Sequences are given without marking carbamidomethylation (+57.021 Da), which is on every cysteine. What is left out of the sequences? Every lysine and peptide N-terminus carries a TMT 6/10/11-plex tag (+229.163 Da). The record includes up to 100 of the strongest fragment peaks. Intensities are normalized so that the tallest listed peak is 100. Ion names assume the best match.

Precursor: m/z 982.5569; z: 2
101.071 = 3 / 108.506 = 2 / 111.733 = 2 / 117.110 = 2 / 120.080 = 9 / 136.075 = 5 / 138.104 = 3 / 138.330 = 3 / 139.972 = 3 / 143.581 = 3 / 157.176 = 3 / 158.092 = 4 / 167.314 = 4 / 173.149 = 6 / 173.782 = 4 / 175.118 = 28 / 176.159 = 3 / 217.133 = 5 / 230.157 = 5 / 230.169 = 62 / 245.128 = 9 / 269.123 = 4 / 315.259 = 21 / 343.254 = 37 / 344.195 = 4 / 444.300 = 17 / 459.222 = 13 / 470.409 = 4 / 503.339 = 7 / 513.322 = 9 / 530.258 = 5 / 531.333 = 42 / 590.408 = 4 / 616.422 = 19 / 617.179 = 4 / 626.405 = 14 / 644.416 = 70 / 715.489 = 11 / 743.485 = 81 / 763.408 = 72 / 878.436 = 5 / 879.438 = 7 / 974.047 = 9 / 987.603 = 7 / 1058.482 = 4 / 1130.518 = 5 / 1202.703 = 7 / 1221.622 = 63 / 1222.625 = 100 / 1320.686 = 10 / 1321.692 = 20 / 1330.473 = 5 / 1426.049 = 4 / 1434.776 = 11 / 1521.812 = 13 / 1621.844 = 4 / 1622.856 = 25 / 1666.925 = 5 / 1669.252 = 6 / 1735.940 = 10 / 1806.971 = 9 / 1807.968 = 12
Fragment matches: b5+ at 743.485, y6+ at 763.408, b4+ at 644.416, y10+ at 1221.622, tag ion at 230.169, b3+ at 531.333, b1+ at 343.254, y1+ at 175.118, a1+ at 315.259, a4+ at 616.422, b2+ at 444.300, b4-H2O+ at 626.405, int. PFVD at 459.222, a5+ at 715.489, y11+ at 1320.686, imm(F) at 120.080, prec-NH3++ at 974.047, b3-H2O+ at 513.322, int. PF at 245.128, b7+ at 987.603, a3+ at 503.339, int. PFVDA at 530.258, int. PF-CO at 217.133, y7+ at 878.436, int. VPF at 344.195, y14+ at 1621.844, y1-NH3+ at 158.092, imm(Q) at 101.071
Call: LTSLVPFVDAFQLER (very high, 99%)
Modifications: only the fixed ones
Elemental formula: C89[13C]4H147N20[15N]O25
Monoisotopic mass: 1963.0982 Da
Mass error: +0.6 ppm
Intensity explained: 68%
Cleavages seen: 9 of 14
Protein's organism: Felis catus
Stretches of unproven order: P6-F7, A10-E14

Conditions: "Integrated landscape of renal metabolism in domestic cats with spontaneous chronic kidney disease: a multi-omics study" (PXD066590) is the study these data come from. This sample is of Felis catus origin. Tissue bead-beaten in RIPA, spiked with beta-lactoglobulin, reduced, alkylated, acetone precipitated, trypsin/Lys-C digested, TMT 6-plex labelled, pooled, RP and SCX cleaned; nanoLC-MS/MS on Orbitrap Fusion Lumos, three injections per TMT set. Experimental condition: material: kidney cortex. Protein digestion was performed with trypsin. The data come from Orbitrap Fusion Lumos.